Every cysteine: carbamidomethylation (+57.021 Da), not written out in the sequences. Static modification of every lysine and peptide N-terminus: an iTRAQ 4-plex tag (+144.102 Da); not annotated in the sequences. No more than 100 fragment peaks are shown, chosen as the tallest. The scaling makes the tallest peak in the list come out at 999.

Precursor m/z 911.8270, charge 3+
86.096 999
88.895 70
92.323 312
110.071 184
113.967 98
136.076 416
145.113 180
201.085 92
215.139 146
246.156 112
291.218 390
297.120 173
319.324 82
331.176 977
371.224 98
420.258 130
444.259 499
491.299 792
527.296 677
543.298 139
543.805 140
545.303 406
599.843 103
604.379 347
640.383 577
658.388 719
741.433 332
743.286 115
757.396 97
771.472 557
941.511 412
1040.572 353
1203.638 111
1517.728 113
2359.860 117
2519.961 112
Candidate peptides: {"ADITLISGSTLGGAEYVAEHLAEK": 0.99}
Monoisotopic mass: 2732.4476 Da | Precursor error: +4.2 ppm | Explained intensity: 82% | Bonds covered: 13 of 23 | Observed mass: 2732.459 Da
Identified fragments:
L/I immonium: 86.10
b2: 331.18
y3: 491.30
b5: 658.39
b4-H2O: 527.30
b5-H2O: 640.38
b6: 771.47
b3: 444.26
Y immonium: 136.08
y7: 941.51
b4: 545.30
y1: 291.22
y8: 1040.57
y4: 604.38
y5: 741.43
H immonium: 110.07
IT internal: 215.14
y2: 420.26
y9: 1203.64
y5^2: 371.22
AE internal: 201.09

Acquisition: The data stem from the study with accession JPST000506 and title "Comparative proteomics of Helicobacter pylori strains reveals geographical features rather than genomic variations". Sample conditions: organism: Helicobacter pylori. enzyme=trypsin.